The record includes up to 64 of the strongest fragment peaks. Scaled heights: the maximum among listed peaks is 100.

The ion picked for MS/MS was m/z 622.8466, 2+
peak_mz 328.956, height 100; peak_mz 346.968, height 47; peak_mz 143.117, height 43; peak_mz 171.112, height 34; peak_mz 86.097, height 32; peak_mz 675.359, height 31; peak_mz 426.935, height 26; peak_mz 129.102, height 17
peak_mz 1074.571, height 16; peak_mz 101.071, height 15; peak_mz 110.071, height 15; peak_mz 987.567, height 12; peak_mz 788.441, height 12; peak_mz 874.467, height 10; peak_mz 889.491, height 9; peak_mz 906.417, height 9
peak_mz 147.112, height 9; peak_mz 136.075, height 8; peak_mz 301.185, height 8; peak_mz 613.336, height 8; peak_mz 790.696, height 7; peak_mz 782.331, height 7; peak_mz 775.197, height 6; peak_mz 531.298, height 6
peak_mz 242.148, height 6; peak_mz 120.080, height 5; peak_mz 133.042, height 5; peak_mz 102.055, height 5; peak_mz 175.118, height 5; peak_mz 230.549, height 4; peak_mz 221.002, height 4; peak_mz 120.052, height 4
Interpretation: AVANTLSSSLGPK, 99%
PTMs: none
Chemical formula: C53H93N15O19
Monoisotopic mass: 1243.6772 Da
Precursor mass error: +1.1 ppm
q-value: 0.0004
Protein's organism: Paramecium tetraurelia
Residues the ladder does not order: A1-V2, S7-L10, G11-P12
Fragment ions: y1 = 147.11 | y3 = 301.19 | y7 = 675.36 | y8 = 788.44 | y9 = 889.49 | y11 = 1074.57 | b2 = 171.11 | b3 = 242.15 | y1-H2O = 129.10 | a2 = 143.12 | imm. L/I = 86.10

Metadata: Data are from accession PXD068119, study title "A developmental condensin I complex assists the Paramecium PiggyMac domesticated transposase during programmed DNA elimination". Sample source (organism): Paramecium tetraurelia. The sample was digested using trypsin. Spectra were acquired on timsTOF Pro 2.